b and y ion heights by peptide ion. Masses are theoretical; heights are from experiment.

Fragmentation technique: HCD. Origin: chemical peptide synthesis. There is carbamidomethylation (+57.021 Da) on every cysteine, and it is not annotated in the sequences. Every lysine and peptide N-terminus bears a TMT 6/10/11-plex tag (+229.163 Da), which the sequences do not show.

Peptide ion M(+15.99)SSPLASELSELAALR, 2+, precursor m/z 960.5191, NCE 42
#1 175.119: 100 <y1>
#2 288.203: 13 <y2>
#3 359.240: 13 <y3>
#4 377.206: 16 <b1>
#5 430.277: 19 <y4>
#6 464.238: 8 <b2>
#7 543.361: 53 <y5>
#8 551.270: 13 <b3>
#9 672.404: 13 <y6>
#10 759.436: 10 <y7>
#11 761.406: 6 <b5>
#12 832.444: 7 <b6>
#13 872.520: 27 <y8>
#14 919.476: 5 <b7>
#15 1001.563: 8 <y9>
#16 1088.595: 16 <y10>
#17 1159.632: 17 <y11>
#18 1272.716: 6 <y12>
#19 1369.769: 27 <y13>
#20 1456.801: 12 <y14>
#21 1543.833: 7 <y15>

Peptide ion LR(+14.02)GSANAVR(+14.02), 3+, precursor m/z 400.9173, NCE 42
#1 189.135: 100 <y1>
#2 257.189: 3 <b2(2+)>
#3 288.203: 8 <y2>
#4 343.254: 15 <b1>
#5 359.240: 14 <y3>
#6 364.734: 7 <b5(2+)>
#7 421.756: 54 <b6(2+)>
#8 457.274: 6 <b7(2+)>
#9 473.283: 14 <y4>
#10 544.320: 7 <y5>
#11 631.352: 4 <y6>
#12 688.374: 21 <y7>
#13 728.462: 6 <b5>
#14 842.505: 11 <b6>

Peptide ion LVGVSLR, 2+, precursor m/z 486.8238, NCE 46
#1 175.119: 100 <y1>
#2 288.203: 10 <y2>
#3 343.254: 49 <b1>
#4 375.235: 6 <y3>
#5 442.323: 26 <b2>
#6 474.303: 3 <y4>
#7 499.344: 84 <b3>
#8 531.325: 13 <y5>
#9 598.413: 32 <b4>
#10 630.393: 16 <y6>
#11 685.445: 19 <b5>

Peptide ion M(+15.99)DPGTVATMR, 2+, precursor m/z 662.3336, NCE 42
#1 175.119: 40 <y1>
#2 306.159: 8 <y2>
#3 377.206: 2 <b1>
#4 407.207: 3 <y3>
#5 478.244: 4 <y4>
#6 492.233: 7 <b2>
#7 577.313: 7 <y5>
#8 646.307: 2 <b4>
#9 678.360: 1 <y6>
#10 735.382: 3 <y7>
#11 747.354: 3 <b5>
#12 832.435: 100 <y8>
#13 846.423: 1 <b6>
#14 947.461: 4 <y9>

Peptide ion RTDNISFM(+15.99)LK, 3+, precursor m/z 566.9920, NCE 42
#1 193.639: 2 <b1(2+)>
#2 244.163: 2 <b2(2+)>
#3 301.677: 100 <b3(2+)>
#4 358.698: 43 <b4(2+)>
#5 376.276: 51 <y1>
#6 392.235: 2 <y4(2+)>
#7 415.240: 10 <b5(2+)>
#8 458.756: 26 <b6(2+)>
#9 489.360: 35 <y2>
#10 532.290: 10 <b7(2+)>
#11 602.346: 11 <b3>
#12 605.808: 2 <b8(2+)>
#13 636.395: 3 <y3>
#14 716.389: 12 <b4>
#15 783.464: 2 <y4>
#16 829.473: 2 <b5>
#17 916.505: 5 <b6>
#18 1063.573: 2 <b7>

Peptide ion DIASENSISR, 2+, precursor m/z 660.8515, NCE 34
#1 175.119: 66 <y1>
#2 262.151: 12 <y2>
#3 345.197: 100 <b1>
#4 375.235: 5 <y3>
#5 458.281: 44 <b2>
#6 462.267: 10 <y4>
#7 529.318: 39 <b3>
#8 576.310: 48 <y5>
#9 616.350: 25 <b4>
#10 705.353: 7 <y6>
#11 745.393: 51 <b5>
#12 792.385: 24 <y7>
#13 859.436: 26 <b6>
#14 863.422: 47 <y8>
#15 946.468: 53 <b7>
#16 976.506: 59 <y9>
#17 1059.552: 17 <b8>
#18 1146.584: 21 <b9>

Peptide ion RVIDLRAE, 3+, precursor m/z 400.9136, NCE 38
#1 148.060: 14 <y1>
#2 193.639: 22 <b1(2+)>
#3 219.098: 8 <y2>
#4 243.174: 4 <b2(2+)>
#5 299.716: 5 <b3(2+)>
#6 357.229: 100 <b4(2+)>
#7 375.199: 6 <y3>
#8 386.271: 3 <b1>
#9 413.771: 11 <b5(2+)>
#10 485.340: 3 <b2>
#11 488.283: 73 <y4>
#12 598.424: 2 <b3>
#13 603.310: 37 <y5>
#14 713.451: 3 <b4>
#15 716.394: 8 <y6>
#16 815.462: 5 <y7>
#17 826.535: 2 <b5>

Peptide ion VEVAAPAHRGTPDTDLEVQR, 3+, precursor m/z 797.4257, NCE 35
#1 175.119: 68 <y1>
#2 303.178: 12 <y2>
#3 329.239: 38 <b1>
#4 402.246: 38 <y3>
#5 458.281: 53 <b2>
#6 502.790: 5 <b8(2+)>
#7 531.289: 6 <y4>
#8 557.350: 31 <b3>
#9 580.841: 15 <b9(2+)>
#10 628.387: 48 <b4>
#11 644.373: 100 <y5>
#12 659.875: 5 <b11(2+)>
#13 699.424: 66 <b5>
#14 708.401: 7 <b12(2+)>
#15 759.400: 9 <y6>
#16 762.382: 6 <y13(2+)>
#17 765.915: 83 <b13(2+)>
#18 816.439: 10 <b14(2+)>
#19 846.427: 6 <y15(2+)>
#20 860.447: 70 <y7>
#21 867.514: 29 <b7>
#22 873.952: 100 <b15(2+)>
#23 881.945: 9 <y16(2+)>
#24 917.464: 19 <y17(2+)>
#25 930.494: 13 <b16(2+)>
#26 966.998: 29 <y18(2+)>
#27 975.474: 10 <y8>
#28 995.016: 50 <b17(2+)>
#29 1031.519: 36 <y19(2+)>
#30 1044.550: 9 <b18(2+)>
#31 1072.527: 45 <y9>
#32 1108.579: 27 <b19(2+)>
#33 1173.575: 9 <y10>
#34 1230.596: 39 <y11>